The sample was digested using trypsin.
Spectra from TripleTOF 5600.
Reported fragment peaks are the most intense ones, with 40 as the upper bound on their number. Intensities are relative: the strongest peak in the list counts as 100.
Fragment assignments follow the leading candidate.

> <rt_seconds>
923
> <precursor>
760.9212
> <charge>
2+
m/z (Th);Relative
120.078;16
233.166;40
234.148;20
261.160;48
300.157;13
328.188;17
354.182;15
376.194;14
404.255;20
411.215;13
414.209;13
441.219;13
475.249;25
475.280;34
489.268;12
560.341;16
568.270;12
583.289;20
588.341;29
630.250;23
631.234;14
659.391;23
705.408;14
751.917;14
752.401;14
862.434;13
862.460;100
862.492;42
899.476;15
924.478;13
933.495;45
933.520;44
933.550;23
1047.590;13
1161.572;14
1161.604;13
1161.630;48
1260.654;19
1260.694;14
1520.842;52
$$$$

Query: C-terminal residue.
Lysine, K.

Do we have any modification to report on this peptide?
No, nothing to report.

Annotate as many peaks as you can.
234.15: y2 +SK
404.26: y4 +AV
475.28: y5 +A
862.46: y10
933.50: y11 +A
1161.60: y13 +DL
1260.69: y14 +V
261.16: b2 +FL
475.25: b4 +VD
588.34: b5 +L
233.17: a2
560.34: a5
751.92: p-H2O++
752.40: p-NH3++
300.16: internal-DLA
328.19: internal-LVD

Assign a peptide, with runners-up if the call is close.
FLVDLATGGTAAAVSK
Probability correct: 0.99

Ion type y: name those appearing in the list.
y2, y4, y5, y10, y11, y13 and y14.